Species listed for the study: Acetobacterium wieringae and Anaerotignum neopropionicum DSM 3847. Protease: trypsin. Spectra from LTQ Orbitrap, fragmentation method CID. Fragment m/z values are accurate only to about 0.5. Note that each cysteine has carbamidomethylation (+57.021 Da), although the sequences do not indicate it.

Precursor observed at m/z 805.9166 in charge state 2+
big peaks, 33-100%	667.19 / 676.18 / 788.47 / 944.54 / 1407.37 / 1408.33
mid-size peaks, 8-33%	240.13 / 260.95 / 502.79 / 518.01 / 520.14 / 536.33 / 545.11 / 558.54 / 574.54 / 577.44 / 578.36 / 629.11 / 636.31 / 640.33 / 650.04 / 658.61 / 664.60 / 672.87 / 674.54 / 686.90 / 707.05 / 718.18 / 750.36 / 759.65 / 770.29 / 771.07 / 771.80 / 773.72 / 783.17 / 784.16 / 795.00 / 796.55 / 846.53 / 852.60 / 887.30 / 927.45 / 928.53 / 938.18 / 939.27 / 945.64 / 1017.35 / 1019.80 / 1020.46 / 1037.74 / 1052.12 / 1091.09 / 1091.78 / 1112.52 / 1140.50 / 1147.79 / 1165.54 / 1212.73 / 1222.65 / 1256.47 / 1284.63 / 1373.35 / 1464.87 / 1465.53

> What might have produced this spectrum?
FIQMFGDVVQEIGK (confidence 0.95)

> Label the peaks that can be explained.
| m/z | ion |
|---|---|
| 574.54 | y5 |
| 887.30 | y8 |
| 944.54 | y9 |
| 1091.78 | y10 |
| 1222.65 | y11 |
| 676.18 | y12++ |
| 260.95 | b2 |
| 520.14 | b4 |
| 667.19 | b5 |
| 1165.54 | b10 |
| 1407.37 | b12 |
| 1464.87 | b13 |
| 927.45 | y9-NH3 |
| 1020.46 | b9-NH3 |
| 928.53 | y9-NH3 M+1 |
| 945.64 | y9 M+1 |
| 1408.33 | b12 M+1 |

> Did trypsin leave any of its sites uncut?
No missed sites.

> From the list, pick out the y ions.
y5, y8, y9, y10, y11 and y12.

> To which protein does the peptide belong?
Pyruvate, phosphate dikinase (ppdK_1, A0A1F2PIZ1, Acetobacterium wieringae), residues 137 to 150 (shared; other genes: 1).

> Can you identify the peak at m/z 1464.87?
That's b13 at m/z 1464.87, in other words the first 13 residues (FIQMFGDVVQEIG), charge 1+.